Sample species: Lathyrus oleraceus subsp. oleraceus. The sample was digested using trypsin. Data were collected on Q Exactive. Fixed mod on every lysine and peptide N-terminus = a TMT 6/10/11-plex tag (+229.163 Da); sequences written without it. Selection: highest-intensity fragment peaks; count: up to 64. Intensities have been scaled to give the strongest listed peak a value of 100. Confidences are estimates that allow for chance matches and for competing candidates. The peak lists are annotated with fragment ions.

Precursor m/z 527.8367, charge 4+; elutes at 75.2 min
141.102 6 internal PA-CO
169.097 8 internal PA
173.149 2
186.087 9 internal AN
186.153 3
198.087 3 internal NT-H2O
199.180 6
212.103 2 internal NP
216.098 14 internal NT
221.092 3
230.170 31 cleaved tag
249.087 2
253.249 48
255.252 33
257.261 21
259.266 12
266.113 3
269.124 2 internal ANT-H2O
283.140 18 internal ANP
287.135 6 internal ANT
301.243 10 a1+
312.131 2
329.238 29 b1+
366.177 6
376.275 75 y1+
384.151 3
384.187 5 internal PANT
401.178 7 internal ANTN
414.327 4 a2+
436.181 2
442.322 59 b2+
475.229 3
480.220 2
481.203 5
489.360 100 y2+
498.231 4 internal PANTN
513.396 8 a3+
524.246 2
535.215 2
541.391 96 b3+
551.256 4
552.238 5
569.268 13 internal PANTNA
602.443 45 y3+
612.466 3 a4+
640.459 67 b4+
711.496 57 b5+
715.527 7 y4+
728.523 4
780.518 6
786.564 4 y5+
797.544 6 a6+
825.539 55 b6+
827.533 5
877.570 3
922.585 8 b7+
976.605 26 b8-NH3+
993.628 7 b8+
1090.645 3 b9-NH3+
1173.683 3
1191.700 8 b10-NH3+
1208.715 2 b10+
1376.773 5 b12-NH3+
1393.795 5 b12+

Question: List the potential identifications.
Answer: VLVVANPANTNALILK - 0.99

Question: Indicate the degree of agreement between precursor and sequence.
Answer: The theoretical value, m/z 527.8356, yields a relative error of +2.0 ppm.

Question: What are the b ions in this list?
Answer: b1, b2, b3, b4, b5, b6, b7, b8, b10 and b12.

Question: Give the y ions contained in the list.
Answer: y1, y2, y3, y4 and y5.